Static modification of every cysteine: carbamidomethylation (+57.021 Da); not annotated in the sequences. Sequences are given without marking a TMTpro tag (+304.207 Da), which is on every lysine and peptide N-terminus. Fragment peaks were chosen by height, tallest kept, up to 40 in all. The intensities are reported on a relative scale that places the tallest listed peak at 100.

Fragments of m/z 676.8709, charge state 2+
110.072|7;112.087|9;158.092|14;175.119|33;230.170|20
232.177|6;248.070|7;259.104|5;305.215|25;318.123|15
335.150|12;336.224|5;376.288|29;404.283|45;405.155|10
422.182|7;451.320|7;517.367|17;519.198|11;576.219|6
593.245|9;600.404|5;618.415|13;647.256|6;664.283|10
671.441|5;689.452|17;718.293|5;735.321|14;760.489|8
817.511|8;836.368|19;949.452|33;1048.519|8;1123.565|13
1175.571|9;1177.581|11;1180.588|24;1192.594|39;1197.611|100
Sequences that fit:
* VLTAAGNSCR, probability 90%
Mods: only the fixed ones
Molecular formula: C49[13C]7H98N16[15N]2O18S
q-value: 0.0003
From protein: THO complex subunit 6 (THOC6, Q86W42)
Taxon: Homo sapiens
Order not shown by the fragments: none
Fragment annotation: y1 = 175.119; y2 = 335.150; y3 = 422.182; y5 = 593.245; y6 = 664.283; y7 = 735.321; y8 = 836.368; y9 = 949.452; b1 = 404.283; b2 = 517.367; b3 = 618.415; b4 = 689.452; b5 = 760.489; b6 = 817.511; y1-NH3 = 158.092; y2-NH3 = 318.123; y3-NH3 = 405.155; y4-NH3 = 519.198; y5-NH3 = 576.219; y6-NH3 = 647.256; y7-NH3 = 718.293; b3-H2O = 600.404; b4-H2O = 671.441; a1 = 376.288; int(SC) = 248.070; int(GNS) = 259.104; imm(R-NH3) = 112.087; cleaved tag = 305.215

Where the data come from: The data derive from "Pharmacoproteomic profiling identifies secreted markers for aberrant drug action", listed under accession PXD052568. The biological source of the sample is Homo sapiens. The sample: strain: HepaRG. Proteolysis: trypsin.